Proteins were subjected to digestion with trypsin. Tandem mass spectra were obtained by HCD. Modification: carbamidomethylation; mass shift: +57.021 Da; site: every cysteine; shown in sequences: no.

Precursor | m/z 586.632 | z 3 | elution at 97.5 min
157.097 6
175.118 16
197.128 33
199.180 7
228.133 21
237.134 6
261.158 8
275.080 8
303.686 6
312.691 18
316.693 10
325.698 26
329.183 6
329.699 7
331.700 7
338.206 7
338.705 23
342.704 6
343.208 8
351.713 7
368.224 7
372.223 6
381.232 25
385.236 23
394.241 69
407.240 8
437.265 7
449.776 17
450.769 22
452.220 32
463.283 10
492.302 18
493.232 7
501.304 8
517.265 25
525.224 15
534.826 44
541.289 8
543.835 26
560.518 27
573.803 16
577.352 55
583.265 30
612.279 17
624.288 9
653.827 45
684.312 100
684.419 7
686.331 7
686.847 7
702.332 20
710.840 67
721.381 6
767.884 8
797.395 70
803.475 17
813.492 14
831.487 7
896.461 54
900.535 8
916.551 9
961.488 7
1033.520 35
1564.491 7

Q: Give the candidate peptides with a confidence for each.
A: (-17.03)-QLLNCLHVITMYNR
Assignment confidence: almost certain
Close rivals: none

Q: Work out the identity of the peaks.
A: 684.312 y5; 797.395 y6; 710.840 y11++; 896.461 y7; 653.827 b11++; 1033.520 y8; 197.128 a2; 452.220 y3; 583.265 y4; 517.265 y8++; 228.133 internal LN; 702.332 y11-NH3++; 612.279 b5; 175.118 y1; 573.803 y9++; 525.224 internal NCLH; 275.080 internal NC; 961.488 b8; 338.206 b3; 237.134 internal HV

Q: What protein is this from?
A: Glycogen phosphorylase, liver form (PYGL, P06737), residues 577 to 590.

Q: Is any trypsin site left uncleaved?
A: Count: 0.

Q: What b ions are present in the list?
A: b3, b5, b8 and b11.